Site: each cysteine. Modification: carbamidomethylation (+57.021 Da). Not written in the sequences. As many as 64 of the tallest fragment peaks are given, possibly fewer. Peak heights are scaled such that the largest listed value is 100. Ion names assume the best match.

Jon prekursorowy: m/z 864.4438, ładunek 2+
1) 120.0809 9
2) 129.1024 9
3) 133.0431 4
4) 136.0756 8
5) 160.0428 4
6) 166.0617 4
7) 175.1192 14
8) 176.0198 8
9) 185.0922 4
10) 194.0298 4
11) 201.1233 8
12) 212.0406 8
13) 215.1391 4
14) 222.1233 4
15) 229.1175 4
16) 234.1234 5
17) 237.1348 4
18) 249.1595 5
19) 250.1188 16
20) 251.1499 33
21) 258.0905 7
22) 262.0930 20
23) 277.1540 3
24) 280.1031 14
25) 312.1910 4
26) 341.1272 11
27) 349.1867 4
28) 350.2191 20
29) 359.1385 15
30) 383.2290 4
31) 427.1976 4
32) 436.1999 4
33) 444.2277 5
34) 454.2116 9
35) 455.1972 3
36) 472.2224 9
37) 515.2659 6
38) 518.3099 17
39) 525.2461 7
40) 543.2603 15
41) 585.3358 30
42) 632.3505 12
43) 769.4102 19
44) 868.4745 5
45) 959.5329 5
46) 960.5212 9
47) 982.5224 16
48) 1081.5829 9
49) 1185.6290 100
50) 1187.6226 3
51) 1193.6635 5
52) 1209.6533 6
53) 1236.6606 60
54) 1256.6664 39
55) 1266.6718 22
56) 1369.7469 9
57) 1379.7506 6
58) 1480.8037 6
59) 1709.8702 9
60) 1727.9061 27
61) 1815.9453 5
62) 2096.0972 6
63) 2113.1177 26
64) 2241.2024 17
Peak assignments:
y1 +R: 175.1192
y8: 959.5329
y10 +PE: 1185.6290
y11 +A: 1256.6664
y12 +L: 1369.7469
b2 +CP: 258.0905
b3 +T: 359.1385
b4 +L: 472.2224
b5 +A: 543.2603
b3-H2O: 341.1272
b4-H2O: 454.2116
b5-H2O: 525.2461
a1: 133.0431
a4: 444.2277
a5: 515.2659
int. PTL: 312.1910
int. PTLA: 383.2290
Best match: CPTLAPEGLQIIMER, 0.90
Elemental formula: C74H126N20O23S2
Calculated monoisotopic mass: 1726.8746 Da
Share of listed intensity explained: 33%
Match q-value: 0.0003
Source protein: PKD domain-containing protein (NEMVEDRAFT_v1g245806, A7SK47)
Residues: 721-735
Taxon: Nematostella vectensis
Order not shown by the fragments: C1-P2, P6-E7, G8-E14

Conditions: The sample derives from Nematostella vectensis. Digested with trypsin. What were the spectra measured on? Q Exactive. Where isotope peaks gave a fragment's charge, it was converted to its singly charged m/z.